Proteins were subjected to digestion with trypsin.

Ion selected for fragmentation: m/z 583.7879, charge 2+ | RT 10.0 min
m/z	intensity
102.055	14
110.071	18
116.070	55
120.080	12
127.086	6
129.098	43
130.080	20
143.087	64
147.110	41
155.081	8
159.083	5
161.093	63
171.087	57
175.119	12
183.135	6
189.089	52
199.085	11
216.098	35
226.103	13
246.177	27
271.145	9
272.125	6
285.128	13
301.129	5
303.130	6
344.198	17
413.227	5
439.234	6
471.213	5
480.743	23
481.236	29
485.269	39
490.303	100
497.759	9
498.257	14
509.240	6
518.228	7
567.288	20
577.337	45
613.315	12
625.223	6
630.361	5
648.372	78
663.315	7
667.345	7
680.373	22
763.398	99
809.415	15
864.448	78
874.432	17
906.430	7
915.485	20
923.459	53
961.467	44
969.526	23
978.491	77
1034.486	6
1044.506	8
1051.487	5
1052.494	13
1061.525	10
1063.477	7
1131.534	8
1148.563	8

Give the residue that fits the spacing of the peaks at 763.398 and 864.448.
The two peaks differ by 101.050; this matches threonine (T), residue mass 101.048.

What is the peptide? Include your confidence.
{"STNTDASPFVK": "99%"}

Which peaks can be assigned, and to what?
120.080 (immonium F) | 147.110 (y1) | 161.093 (a2) | 189.089 (b2) | 216.098 (int TN) | 303.130 (b3) | 344.198 (int PFV) | 480.743 (y9-H2O++) | 481.236 (y9-NH3++) | 490.303 (y4) | 577.337 (y5) | 630.361 (y6-H2O) | 648.372 (y6) | 763.398 (y7) | 864.448 (y8) | 961.467 (y9-NH3) | 978.491 (y9) | 1061.525 (y10-H2O)

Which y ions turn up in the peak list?
y1, y4, y5, y6, y7, y8 and y9.